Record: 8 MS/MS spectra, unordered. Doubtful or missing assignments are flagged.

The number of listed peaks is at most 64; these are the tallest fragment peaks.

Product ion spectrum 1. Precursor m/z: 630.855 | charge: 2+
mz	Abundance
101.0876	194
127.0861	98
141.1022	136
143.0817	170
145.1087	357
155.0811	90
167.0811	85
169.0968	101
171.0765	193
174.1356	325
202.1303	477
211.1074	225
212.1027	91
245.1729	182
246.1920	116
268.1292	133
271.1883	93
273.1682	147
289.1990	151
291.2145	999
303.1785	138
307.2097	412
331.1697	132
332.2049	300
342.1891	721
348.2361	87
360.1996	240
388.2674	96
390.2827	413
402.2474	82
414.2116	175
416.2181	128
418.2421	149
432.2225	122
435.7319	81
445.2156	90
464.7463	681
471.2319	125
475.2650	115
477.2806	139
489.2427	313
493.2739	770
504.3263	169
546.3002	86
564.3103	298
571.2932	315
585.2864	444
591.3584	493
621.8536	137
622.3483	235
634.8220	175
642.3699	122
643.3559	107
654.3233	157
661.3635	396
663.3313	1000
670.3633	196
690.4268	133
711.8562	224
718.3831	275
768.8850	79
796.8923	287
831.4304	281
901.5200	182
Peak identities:
- 291.2145: y1
- 390.2827: y2
- 504.3263: y3
- 591.3584: y4
- 690.4268: y5
- 901.5200: y7
- 202.1303: b1
- 273.1682: b2
- 360.1996: b3
- 571.2932: b5
- 670.3633: b6
- 342.1891: b3-H2O
- 174.1356: a1
- 245.1729: a2
- 332.2049: a3
- 642.3699: a6
- 621.8536: precursor-H2O++
- 622.3483: precursor-NH3++
- 145.1087: tag ion
Assignment: (itraq4)-GASPNVSNVK(itraq4)
Confidence in the match: 0.99
Theoretical neutral mass: 1259.7077 Da
Matched intensity: 39%
Cleavages seen: 8 of 9
Order not shown by the fragments: P4-N5

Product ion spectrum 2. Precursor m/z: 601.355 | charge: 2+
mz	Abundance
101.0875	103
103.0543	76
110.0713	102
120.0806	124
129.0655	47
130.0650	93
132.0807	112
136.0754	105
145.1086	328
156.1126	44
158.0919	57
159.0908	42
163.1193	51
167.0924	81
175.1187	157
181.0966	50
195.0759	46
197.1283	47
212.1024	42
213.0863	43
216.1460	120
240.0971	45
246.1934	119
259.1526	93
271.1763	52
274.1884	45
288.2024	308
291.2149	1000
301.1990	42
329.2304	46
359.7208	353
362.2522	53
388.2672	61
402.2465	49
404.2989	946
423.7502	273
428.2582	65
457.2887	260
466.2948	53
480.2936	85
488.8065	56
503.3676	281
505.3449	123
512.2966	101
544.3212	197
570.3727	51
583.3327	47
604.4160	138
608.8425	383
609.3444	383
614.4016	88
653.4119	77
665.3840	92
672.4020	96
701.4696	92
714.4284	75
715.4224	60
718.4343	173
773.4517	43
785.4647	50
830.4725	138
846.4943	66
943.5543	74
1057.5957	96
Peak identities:
- 175.1187: y1
- 288.2024: y2
- 672.4020: y6
- 773.4517: y7
- 830.4725: y8
- 943.5543: y9
- 259.1526: b1
- 714.4284: b6
- 785.4647: b7
- 158.0919: y1-NH3
- 271.1763: y2-NH3
- 512.2966: b4-H2O
- 583.3327: b5-H2O
- 145.1086: tag ion
Assignment: (itraq4)-NLGTALAELR
Confidence in the match: 0.90
Theoretical neutral mass: 1200.6948 Da
Matched intensity: 18%
Cleavages seen: 8 of 9
Order not shown by the fragments: A5-L6

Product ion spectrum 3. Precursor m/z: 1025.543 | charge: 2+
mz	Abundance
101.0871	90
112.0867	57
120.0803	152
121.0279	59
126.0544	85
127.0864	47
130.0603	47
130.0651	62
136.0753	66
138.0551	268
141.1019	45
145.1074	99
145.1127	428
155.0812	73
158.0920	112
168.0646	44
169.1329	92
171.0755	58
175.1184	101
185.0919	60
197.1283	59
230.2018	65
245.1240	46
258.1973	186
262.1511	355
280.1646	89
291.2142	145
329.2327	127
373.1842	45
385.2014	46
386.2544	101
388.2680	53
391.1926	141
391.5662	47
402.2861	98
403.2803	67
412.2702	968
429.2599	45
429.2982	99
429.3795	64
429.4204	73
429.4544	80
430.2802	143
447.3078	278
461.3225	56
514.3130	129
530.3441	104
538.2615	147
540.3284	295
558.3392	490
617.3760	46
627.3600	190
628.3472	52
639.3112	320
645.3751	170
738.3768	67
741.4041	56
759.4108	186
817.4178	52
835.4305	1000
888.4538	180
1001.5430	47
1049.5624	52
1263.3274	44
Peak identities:
- 175.1184: y1
- 262.1511: y2
- 391.1926: y3
- 538.2615: y4
- 639.3112: y5
- 738.3768: y6
- 835.4305: y7
- 1049.5624: y9
- 258.1973: b1
- 329.2327: b2
- 430.2802: b3
- 558.3392: b4
- 645.3751: b5
- 759.4108: b6
- 888.4538: b7
- 1001.5430: b8
- 158.0920: y1-NH3
- 245.1240: y2-NH3
- 373.1842: y3-H2O
- 817.4178: y7-H2O
- 412.2702: b3-H2O
- 540.3284: b4-H2O
- 627.3600: b5-H2O
- 628.3472: b5-NH3
- 741.4041: b6-H2O
- 230.2018: a1
- 402.2861: a3
- 530.3441: a4
- 617.3760: a5
- 169.1329: int PV-CO
- 197.1283: int PV
- 112.0867: imm(R-NH3)
- 120.0803: imm(F)
Assignment: (itraq4)-LATQSNEITIPVTFESR
Confidence in the match: 0.99
Theoretical neutral mass: 2049.0864 Da
Matched intensity: 68%
Cleavages seen: 15 of 16
Order not shown by the fragments: T9-I10

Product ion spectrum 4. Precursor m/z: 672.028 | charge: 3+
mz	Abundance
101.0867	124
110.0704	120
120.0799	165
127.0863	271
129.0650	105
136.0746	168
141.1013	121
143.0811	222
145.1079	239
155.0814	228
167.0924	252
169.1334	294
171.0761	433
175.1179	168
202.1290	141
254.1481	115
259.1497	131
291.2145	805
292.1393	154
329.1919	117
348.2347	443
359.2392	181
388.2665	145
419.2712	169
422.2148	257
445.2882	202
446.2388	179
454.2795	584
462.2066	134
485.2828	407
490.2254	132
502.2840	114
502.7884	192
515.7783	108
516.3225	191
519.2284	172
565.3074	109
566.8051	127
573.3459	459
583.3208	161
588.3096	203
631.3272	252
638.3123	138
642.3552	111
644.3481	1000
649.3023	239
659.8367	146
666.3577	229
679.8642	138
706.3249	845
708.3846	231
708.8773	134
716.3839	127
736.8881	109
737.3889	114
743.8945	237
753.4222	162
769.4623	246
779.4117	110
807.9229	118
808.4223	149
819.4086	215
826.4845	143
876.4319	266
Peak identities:
- 291.2145: y1
- 454.2795: y2
- 583.3208: y3
- 753.4222: y5
- 642.3552: y8++
- 490.2254: b3
- 502.2840: b6++
- 566.8051: b7++
- 631.3272: b8++
- 659.8367: b9++
- 716.3839: b10++
- 565.3074: y3-H2O
- 666.3577: precursor-NH3+++
- 588.3096: int K(itraq4)EEG
- 136.0746: imm(Y)
- 145.1079: tag ion
Assignment: (itraq4)-SEEQLK(itraq4)EEGIEYK(itraq4)
Confidence in the match: 0.99
Theoretical neutral mass: 2013.0632 Da
Matched intensity: 25%
Cleavages seen: 9 of 12
Order not shown by the fragments: S1-E3, Q4-L5

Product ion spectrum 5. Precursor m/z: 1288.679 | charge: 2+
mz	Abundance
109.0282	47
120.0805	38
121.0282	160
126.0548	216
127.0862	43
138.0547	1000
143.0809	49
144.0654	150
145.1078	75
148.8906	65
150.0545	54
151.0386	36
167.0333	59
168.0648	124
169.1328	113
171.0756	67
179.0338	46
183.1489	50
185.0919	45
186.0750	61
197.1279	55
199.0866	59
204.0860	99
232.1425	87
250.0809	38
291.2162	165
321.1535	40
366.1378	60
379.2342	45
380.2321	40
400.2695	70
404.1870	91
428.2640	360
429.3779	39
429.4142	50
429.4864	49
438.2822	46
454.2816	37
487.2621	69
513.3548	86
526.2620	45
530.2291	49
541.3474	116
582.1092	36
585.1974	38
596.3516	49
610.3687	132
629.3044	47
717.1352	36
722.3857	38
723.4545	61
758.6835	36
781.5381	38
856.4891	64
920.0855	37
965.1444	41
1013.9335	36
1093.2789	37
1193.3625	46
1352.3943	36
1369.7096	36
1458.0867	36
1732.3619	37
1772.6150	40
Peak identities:
- 291.2162: y1
- 438.2822: y2
- 596.3516: y4
- 232.1425: b1
- 428.2640: b3
- 541.3474: b4
- 856.4891: b7
- 610.3687: b5-H2O
- 723.4545: b6-H2O
- 400.2695: a3
- 513.3548: a4
- 120.0805: imm(F)
- 145.1078: tag ion
Assignment: (itraq4)-SPVISIDPPSSTVQQGQDASFK(itraq4)
Confidence in the match: 0.90
Theoretical neutral mass: 2575.3373 Da
Matched intensity: 26%
Cleavages seen: 7 of 21
Order not shown by the fragments: P2-V3, S5-D7, P8-D18, A19-S20

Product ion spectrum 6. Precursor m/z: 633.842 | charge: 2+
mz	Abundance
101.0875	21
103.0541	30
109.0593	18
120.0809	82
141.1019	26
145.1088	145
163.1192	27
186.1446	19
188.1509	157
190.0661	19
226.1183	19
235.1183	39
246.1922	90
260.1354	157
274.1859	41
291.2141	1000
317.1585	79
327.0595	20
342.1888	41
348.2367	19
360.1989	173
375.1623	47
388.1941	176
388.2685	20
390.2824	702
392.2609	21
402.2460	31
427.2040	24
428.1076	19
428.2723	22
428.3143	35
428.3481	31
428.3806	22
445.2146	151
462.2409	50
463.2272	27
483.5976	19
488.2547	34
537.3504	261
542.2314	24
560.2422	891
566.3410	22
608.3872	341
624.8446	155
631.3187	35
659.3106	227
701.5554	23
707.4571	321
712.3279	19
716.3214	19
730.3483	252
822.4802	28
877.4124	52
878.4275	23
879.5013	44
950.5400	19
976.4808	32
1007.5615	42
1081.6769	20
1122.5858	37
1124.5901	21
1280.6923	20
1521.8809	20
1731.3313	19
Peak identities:
- 291.2141: y1
- 390.2824: y2
- 537.3504: y3
- 608.3872: y4
- 707.4571: y5
- 822.4802: y6
- 879.5013: y7
- 950.5400: y8
- 1007.5615: y9
- 260.1354: b1
- 317.1585: b2
- 388.1941: b3
- 445.2146: b4
- 560.2422: b5
- 659.3106: b6
- 730.3483: b7
- 877.4124: b8
- 976.4808: b9
- 274.1859: y1-NH3
- 427.2040: b4-H2O
- 542.2314: b5-H2O
- 360.1989: a3
- 631.3187: a6
- 624.8446: precursor-H2O++
- 120.0809: imm(F)
- 145.1088: tag ion
Assignment: (itraq4)-DGAGDVAFVK(itraq4)
Confidence in the match: 0.90
Theoretical neutral mass: 1265.6859 Da
Matched intensity: 82%
Cleavages seen: 9 of 9
Order not shown by the fragments: none

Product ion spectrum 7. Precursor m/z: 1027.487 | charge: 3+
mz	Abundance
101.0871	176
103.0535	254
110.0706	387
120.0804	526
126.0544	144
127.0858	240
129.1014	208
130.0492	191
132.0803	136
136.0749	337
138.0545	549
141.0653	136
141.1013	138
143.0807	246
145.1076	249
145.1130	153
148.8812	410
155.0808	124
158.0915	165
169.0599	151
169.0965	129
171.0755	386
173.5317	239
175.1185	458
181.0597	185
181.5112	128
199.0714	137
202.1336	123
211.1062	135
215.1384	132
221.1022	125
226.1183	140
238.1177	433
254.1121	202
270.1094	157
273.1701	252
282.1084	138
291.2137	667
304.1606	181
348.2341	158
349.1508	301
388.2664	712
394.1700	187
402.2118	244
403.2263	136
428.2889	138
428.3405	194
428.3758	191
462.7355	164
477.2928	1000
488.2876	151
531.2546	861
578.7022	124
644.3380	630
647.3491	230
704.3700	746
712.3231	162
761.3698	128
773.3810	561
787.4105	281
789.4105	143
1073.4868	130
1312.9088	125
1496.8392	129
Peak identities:
- 175.1185: y1
- 304.1606: y2
- 403.2263: y3
- 647.3491: y5
- 704.3700: y6
- 273.1701: b1
- 402.2118: b2
- 531.2546: b3
- 644.3380: b4
- 773.3810: b5
- 158.0915: y1-NH3
- 787.4105: y7-CH4SO
- 1073.4868: b8-NH3
- 110.0706: imm(H)
- 120.0804: imm(F)
- 145.1076: tag ion
Assignment: (itraq4)-QEELESTEVGVQGGAFEGTHM(ox)GPFVER
Confidence in the match: 0.90
Theoretical neutral mass: 3079.4315 Da
Matched intensity: 35%
Cleavages seen: 10 of 26
Order not shown by the fragments: S6-M21, P23-F24

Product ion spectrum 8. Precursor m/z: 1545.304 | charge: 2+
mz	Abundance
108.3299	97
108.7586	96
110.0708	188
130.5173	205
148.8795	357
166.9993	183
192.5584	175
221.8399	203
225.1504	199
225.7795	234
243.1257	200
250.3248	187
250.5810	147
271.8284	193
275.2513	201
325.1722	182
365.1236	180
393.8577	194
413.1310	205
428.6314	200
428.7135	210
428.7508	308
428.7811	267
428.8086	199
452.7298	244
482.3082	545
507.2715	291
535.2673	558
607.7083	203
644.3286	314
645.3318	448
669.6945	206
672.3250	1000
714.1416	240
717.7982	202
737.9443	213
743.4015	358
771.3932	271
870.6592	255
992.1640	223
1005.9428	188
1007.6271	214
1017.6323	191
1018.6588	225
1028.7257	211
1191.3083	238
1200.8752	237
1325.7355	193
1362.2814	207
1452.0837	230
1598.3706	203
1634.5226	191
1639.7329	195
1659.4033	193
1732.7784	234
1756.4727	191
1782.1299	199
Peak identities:
- 482.3082: y4
- 535.2673: b4
- 672.3250: b5
- 771.3932: b6
- 507.2715: a4
- 644.3286: a5
- 110.0708: imm(H)
Assignment: (itraq4)-FGGEHVPNSPFQVTALAGDQPSVQPPLR
Confidence in the match: 0.60

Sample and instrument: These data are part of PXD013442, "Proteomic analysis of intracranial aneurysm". Sample species: Homo sapiens. Experimental condition: material: brain vessel tissue; groups in itraq mix: control and three intracranial aneurysm subgroups (pooled). Proteolysis was carried out with trypsin. Fragment spectra were generated by HCD and measured on LTQ Orbitrap.